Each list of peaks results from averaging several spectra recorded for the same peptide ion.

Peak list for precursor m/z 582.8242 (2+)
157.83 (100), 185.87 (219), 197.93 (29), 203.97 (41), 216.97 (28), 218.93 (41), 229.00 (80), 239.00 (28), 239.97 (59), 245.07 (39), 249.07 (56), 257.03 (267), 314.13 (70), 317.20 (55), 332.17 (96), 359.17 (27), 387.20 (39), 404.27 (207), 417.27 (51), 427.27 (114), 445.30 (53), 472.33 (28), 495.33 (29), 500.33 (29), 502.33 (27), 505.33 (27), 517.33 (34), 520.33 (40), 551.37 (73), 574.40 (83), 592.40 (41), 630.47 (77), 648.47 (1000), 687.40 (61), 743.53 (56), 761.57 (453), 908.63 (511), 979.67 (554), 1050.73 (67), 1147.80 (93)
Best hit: NAAFLPFSIGK - 0.99
PTMs: none
Theoretical neutral mass: 1163.6339 Da
Protein: Cytochrome P450 2A2 (Cyp2a2, P15149)
Assignments: y3 317.20; y5 551.37; y6 648.47; y7 761.57; y8 908.63; y9 979.67; y10 1050.73; b2 185.87; b3 257.03; b5 517.33; y6-H2O 630.47; b3-H2O 239.00; b3-NH3 239.97; b5-NH3 500.33; a3 229.00; b4 or y4 404.27

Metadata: Organism(s): Rattus norvegicus. The spectra were recorded with CID fragmentation. The fragment scans are low resolution (about ±0.5 m/z).